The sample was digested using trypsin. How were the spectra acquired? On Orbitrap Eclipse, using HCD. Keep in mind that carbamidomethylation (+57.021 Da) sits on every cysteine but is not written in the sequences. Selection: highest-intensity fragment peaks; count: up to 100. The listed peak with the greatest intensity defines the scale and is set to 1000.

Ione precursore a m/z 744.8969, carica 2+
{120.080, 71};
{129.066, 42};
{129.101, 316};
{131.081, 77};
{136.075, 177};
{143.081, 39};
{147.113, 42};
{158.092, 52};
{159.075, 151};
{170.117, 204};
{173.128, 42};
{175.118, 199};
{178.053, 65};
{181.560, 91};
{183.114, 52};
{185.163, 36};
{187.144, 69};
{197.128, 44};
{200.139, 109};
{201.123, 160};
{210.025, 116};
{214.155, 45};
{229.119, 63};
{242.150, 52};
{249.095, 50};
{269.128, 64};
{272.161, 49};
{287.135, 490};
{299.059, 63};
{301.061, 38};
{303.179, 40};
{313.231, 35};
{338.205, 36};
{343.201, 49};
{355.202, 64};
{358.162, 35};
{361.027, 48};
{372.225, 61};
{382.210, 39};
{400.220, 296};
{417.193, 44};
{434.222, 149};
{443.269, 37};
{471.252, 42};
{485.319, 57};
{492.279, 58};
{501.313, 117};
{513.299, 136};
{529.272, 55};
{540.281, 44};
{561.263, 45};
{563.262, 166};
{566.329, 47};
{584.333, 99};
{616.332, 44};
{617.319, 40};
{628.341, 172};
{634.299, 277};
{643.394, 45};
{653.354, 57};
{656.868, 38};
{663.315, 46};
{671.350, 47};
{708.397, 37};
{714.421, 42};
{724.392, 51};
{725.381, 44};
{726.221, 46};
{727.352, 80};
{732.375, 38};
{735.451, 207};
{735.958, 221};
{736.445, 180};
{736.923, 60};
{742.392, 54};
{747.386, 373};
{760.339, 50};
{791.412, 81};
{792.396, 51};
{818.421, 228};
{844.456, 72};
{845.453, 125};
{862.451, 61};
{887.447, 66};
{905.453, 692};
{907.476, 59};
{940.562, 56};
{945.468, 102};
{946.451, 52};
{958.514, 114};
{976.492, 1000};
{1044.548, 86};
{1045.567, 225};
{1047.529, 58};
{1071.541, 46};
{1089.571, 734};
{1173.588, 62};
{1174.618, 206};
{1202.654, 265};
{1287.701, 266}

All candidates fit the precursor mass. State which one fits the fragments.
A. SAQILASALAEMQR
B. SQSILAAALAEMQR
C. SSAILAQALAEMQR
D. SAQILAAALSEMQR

Option A. Matches (b and y ions) = 16 for A, 7 for B, 7 for C and 13 for D.

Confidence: 99%
Explained peaks:
m/z 175.118: y1 +R
m/z 303.179: y2 +Q
m/z 434.222: y3 +M
m/z 563.262: y4 +E
m/z 634.299: y5 +A
m/z 747.386: y6 +L
m/z 818.421: y7 +A
m/z 905.453: y8 +S
m/z 976.492: y9 +A
m/z 1089.571: y10 +L
m/z 1202.654: y11 +I
m/z 159.075: b2 +SA
m/z 287.135: b3 +Q
m/z 400.220: b4 +I
m/z 513.299: b5 +L
m/z 584.333: b6 +A
m/z 158.092: y1-NH3
m/z 417.193: y3-NH3
m/z 887.447: y8-H2O
m/z 656.868: y12-H2O^2
m/z 269.128: b3-H2O
m/z 382.210: b4-H2O
m/z 566.329: b6-H2O
m/z 653.354: b7-H2O
m/z 724.392: b8-H2O
m/z 725.381: b8-NH3
m/z 131.081: a2
m/z 372.225: a4
m/z 214.155: internal QI-CO
m/z 242.150: internal QI
m/z 272.161: internal LAS
m/z 343.201: internal LASA